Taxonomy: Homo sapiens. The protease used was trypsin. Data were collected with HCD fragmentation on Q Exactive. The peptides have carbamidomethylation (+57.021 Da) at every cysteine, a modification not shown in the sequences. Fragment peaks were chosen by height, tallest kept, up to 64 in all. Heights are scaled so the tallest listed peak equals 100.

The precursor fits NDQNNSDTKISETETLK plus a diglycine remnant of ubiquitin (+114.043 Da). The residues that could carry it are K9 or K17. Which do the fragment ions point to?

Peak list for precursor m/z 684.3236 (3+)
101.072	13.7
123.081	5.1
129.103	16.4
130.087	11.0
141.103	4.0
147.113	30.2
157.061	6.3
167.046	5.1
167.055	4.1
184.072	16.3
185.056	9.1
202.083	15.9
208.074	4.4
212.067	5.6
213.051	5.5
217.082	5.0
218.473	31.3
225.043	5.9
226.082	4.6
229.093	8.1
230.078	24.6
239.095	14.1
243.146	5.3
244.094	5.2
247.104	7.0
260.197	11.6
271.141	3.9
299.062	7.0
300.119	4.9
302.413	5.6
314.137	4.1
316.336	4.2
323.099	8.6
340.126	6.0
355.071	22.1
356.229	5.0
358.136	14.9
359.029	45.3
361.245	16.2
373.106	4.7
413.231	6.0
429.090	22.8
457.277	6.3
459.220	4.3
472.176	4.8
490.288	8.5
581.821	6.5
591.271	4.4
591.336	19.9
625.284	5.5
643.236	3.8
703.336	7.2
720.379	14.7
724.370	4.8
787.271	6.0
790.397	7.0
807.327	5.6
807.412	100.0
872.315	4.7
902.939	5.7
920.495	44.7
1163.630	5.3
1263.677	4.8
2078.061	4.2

The ions y1 at 147.113, y7 at 807.412 and y8 at 920.495 fit K9 and not K17. Position of the modification: K9. Written out: NDQNNSDTK(gg)ISETETLK.

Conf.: confident
Peak labels:
147.11: y1
260.20: y2
361.25: y3
490.29: y4
591.34: y5
720.38: y6
807.41: y7
920.50: y8
581.82: y9(2+)
1263.68: y10
790.40: y13(2+)
230.08: b2
358.14: b3
472.18: b4
129.10: y1-18
130.09: y1-17
724.37: y12-18(2+)
902.94: y15-17(2+)
212.07: b2-18
213.05: b2-17
340.13: b3-18
202.08: a2
217.08: internal-DT
229.09: internal-NN
244.09: internal-DQ
356.23: internal-K(gg)I
457.28: internal-TK(gg)I
459.22: internal-DTK(gg)
101.07: imm(Q)